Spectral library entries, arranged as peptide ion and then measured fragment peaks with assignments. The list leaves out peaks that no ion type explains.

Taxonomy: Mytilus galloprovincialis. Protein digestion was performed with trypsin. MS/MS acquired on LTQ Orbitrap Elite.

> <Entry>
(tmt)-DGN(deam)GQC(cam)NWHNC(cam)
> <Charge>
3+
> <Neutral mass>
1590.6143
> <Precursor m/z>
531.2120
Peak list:
x:101.071 intensity:10 ion:immonium Q
x:110.071 intensity:45 ion:immonium H
x:133.043 intensity:31 ion:immonium C(cam)
x:179.048 intensity:15 ion:y1
x:230.170 intensity:48 ion:cleaved tag
x:275.081 intensity:14 ion:y2-H2O
x:276.065 intensity:6 ion:y2-NH3
x:293.092 intensity:11 ion:y2
x:345.197 intensity:19 ion:b1
x:374.225 intensity:7 ion:a2
x:402.219 intensity:60 ion:b2
x:413.124 intensity:7 ion:y3-NH3
x:430.150 intensity:25 ion:y3
x:438.189 intensity:10 ion:int(NWH)
x:517.245 intensity:100 ion:b3
x:546.272 intensity:26 ion:a4
x:574.266 intensity:68 ion:b4
x:599.202 intensity:8 ion:y4-NH3
x:674.331 intensity:18 ion:a5
x:702.324 intensity:22 ion:b5
$$$$
Estimated confidence: high

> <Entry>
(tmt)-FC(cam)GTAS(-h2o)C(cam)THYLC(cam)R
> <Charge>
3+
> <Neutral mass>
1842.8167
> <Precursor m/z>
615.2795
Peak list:
x:110.071 intensity:78 ion:immonium H
x:120.081 intensity:9 ion:immonium F
x:133.043 intensity:27 ion:immonium C(cam)
x:136.076 intensity:5 ion:immonium Y
x:175.119 intensity:18 ion:y1
x:221.103 intensity:6 ion:int(TH-H2O)
x:230.170 intensity:34 ion:cleaved tag
x:239.114 intensity:6 ion:int(TH)
x:273.134 intensity:12 ion:int(HY-CO)
x:301.096 intensity:6 ion:int(AS(-h2o)C(cam))
x:301.129 intensity:11 ion:int(HY)
x:318.123 intensity:19 ion:y2-NH3
x:335.149 intensity:11 ion:y2
x:349.244 intensity:11 ion:a1
x:377.238 intensity:34 ion:b1
x:402.178 intensity:6 ion:int(THY)
x:431.208 intensity:5 ion:y3-NH3
x:448.234 intensity:29 ion:y3
x:468.165 intensity:27 ion:int(S(-h2o)C(cam)TH)
x:509.275 intensity:14 ion:a2
x:537.269 intensity:39 ion:b2
x:566.297 intensity:9 ion:a3
x:594.291 intensity:77 ion:b3
x:611.297 intensity:91 ion:y4
x:667.343 intensity:50 ion:a4
x:677.328 intensity:32 ion:b4-H2O
x:695.338 intensity:72 ion:b4
x:731.329 intensity:8 ion:y5-NH3
x:738.381 intensity:15 ion:a5
x:748.357 intensity:52 ion:y5
x:766.375 intensity:22 ion:b5
x:835.396 intensity:43 ion:b6
x:849.404 intensity:22 ion:y6
x:967.431 intensity:11 ion:a7
x:995.427 intensity:11 ion:b7
x:1009.430 intensity:12 ion:y7
x:1061.430 intensity:12 ion:y8-NH3
x:1078.455 intensity:100 ion:y8
x:1096.472 intensity:8 ion:b8
x:1307.559 intensity:5 ion:y11
$$$$
Estimated confidence: fairly high

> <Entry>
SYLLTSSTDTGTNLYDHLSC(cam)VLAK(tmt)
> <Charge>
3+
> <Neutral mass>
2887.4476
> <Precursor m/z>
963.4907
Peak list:
x:110.071 intensity:22 ion:immonium H
x:133.043 intensity:2 ion:immonium C(cam)
x:136.076 intensity:18 ion:immonium Y
x:161.092 intensity:2 ion:int(TS-CO)
x:171.076 intensity:6 ion:int(TS-H2O)
x:187.144 intensity:2 ion:int(LT-CO)
x:189.087 intensity:4 ion:int(TS)
x:197.128 intensity:3 ion:int(LT-H2O)
x:199.072 intensity:2 ion:int(TD-H2O)
x:199.181 intensity:10 ion:int(LL-CO)
x:215.139 intensity:5 ion:int(LT)
x:216.098 intensity:3 ion:int(TN)
x:217.082 intensity:3 ion:int(TD)
x:223.107 intensity:100 ion:a2
x:223.155 intensity:3 ion:int(HL-CO)
x:227.175 intensity:5 ion:int(LL)
x:228.134 intensity:4 ion:int(NL)
x:230.170 intensity:38 ion:cleaved tag
x:249.160 intensity:5 ion:int(YL-CO)
x:251.102 intensity:77 ion:b2
x:251.150 intensity:4 ion:int(HL)
x:253.093 intensity:4 ion:int(DH)
x:277.154 intensity:3 ion:int(YL)
x:318.130 intensity:2 ion:int(TDT)
x:364.187 intensity:34 ion:b3
x:366.176 intensity:3 ion:int(DHL)
x:376.275 intensity:27 ion:y1
x:416.156 intensity:4 ion:int(YDH)
x:447.313 intensity:25 ion:y2
x:560.396 intensity:23 ion:y3
x:659.466 intensity:15 ion:y4
x:819.495 intensity:14 ion:y5
x:906.527 intensity:61 ion:y6
x:1019.611 intensity:33 ion:y7
x:1156.667 intensity:23 ion:y8
x:1271.697 intensity:19 ion:y9
x:1434.763 intensity:15 ion:y10
x:1547.831 intensity:3 ion:y11
$$$$
Estimated confidence: high